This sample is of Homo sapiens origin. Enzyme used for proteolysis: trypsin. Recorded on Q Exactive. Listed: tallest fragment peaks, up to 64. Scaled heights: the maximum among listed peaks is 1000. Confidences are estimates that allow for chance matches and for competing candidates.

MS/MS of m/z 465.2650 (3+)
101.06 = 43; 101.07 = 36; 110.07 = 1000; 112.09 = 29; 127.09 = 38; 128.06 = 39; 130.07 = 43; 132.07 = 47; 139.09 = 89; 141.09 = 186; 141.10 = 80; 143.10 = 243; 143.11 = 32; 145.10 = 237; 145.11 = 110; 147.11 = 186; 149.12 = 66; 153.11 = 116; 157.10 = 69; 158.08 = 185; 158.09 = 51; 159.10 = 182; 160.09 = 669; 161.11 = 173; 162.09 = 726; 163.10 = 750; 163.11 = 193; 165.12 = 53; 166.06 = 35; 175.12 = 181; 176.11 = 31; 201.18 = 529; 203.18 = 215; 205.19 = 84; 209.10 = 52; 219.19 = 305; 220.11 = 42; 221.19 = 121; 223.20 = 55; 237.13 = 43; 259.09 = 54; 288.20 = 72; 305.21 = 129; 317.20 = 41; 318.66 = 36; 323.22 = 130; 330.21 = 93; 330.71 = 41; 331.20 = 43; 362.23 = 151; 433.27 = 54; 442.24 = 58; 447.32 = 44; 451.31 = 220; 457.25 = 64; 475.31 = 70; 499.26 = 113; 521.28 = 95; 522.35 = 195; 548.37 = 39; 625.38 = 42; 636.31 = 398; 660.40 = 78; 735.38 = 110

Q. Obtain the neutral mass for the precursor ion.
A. Mass (neutral) 1392.773 Da, computed as (m/z − 1.00728) × 3.

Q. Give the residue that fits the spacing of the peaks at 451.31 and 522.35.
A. The gap comes to 71.04. The residue that fits is alanine (A), residue mass 71.04.

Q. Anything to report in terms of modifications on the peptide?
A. Yes, report an iTRAQ 8-plex tag on the N-terminus and an iTRAQ 8-plex tag on K7.

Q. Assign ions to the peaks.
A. 110.07 imm. H, 305.21 intact tag, 330.21 y(3)^2+, 451.31 y(1), 521.28 b(2), 522.35 y(2), 636.31 b(3), 735.38 b(4)

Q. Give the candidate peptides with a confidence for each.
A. [+304.2054]-TDDVHAK[+304.2054]
Conf.: very strong